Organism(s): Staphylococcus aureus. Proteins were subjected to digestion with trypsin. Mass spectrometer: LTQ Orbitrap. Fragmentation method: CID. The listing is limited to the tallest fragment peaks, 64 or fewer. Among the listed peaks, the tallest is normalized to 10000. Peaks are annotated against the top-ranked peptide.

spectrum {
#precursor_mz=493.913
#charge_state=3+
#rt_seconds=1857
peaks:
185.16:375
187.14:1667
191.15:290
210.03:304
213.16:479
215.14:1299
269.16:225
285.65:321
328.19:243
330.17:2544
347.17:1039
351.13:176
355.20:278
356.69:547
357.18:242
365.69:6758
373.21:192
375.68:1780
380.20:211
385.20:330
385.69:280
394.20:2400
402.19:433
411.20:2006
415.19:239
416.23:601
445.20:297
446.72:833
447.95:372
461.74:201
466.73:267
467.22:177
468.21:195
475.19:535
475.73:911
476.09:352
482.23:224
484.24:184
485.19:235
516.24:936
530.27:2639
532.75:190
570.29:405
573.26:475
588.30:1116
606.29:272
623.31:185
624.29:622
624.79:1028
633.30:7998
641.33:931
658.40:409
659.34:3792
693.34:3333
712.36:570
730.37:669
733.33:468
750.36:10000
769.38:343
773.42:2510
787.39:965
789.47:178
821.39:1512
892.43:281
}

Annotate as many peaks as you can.
m/z 269.16: y2
m/z 416.23: y3
m/z 530.27: y4
m/z 693.34: y5
m/z 347.17: y5(2+)
m/z 750.36: y6
m/z 375.68: y6(2+)
m/z 821.39: y7
m/z 411.20: y7(2+)
m/z 892.43: y8
m/z 446.72: y8(2+)
m/z 633.30: y12(2+)
m/z 215.14: b2
m/z 373.21: b4
m/z 588.30: b6
m/z 659.34: b7
m/z 730.37: b8
m/z 787.39: b9
m/z 733.33: y6-NH3
m/z 624.29: y12-H2O(2+)
m/z 624.79: y12-NH3(2+)
m/z 355.20: b4-H2O
m/z 570.29: b6-H2O
m/z 641.33: b7-H2O
m/z 712.36: b8-H2O
m/z 769.38: b9-H2O
m/z 187.14: a2

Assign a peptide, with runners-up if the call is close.
TISASQAAGYNFIH
Reliability: firm, 99%
Competing matches: none close